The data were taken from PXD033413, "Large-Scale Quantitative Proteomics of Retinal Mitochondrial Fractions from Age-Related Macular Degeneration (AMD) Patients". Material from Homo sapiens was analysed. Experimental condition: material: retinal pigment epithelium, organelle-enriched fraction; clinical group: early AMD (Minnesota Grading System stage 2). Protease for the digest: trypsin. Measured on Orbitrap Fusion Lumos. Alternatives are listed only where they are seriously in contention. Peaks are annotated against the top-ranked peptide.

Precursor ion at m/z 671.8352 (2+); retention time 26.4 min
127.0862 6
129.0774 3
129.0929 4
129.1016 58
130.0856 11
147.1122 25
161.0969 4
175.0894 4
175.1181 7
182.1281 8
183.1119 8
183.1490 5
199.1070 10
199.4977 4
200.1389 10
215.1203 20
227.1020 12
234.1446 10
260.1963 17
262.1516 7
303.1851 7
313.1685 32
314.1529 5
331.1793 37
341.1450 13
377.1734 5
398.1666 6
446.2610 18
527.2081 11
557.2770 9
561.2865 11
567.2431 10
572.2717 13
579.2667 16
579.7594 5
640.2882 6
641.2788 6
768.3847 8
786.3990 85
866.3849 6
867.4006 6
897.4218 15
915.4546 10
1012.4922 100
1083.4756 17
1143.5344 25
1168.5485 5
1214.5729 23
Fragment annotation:
  129.1016 y1-H2O
  130.0856 y1-NH3
  147.1122 y1
  182.1281 b2-H2O
  183.1119 b2-NH3
  199.1070 internal PE-CO
  200.1389 b2
  227.1020 internal PE
  260.1963 y2
  303.1851 a3
  313.1685 b3-H2O
  314.1529 b3-NH3
  331.1793 b3
  341.1450 internal PQD
  398.1666 internal PQDG
  446.2610 y4
  527.2081 internal PQDGE
  557.2770 b5
  561.2865 y5
  567.2431 internal PEPQD
  572.2717 y10^2
  768.3847 y7-H2O
  786.3990 y7
  897.4218 b8
  1012.4922 y9
  1083.4756 b10
  1143.5344 y10
  1214.5729 y11
Candidate peptides:
* KAMPEPQDGELK 99%
Mods: none
Elemental formula: C57H95N15O20S
Monoisotopic mass: 1341.6599 Da
Error: -3.0 ppm
Bond coverage: 8 of 11
Organism: Homo sapiens
Order not shown by the fragments: P4-E5, P6-Q7, G9-E10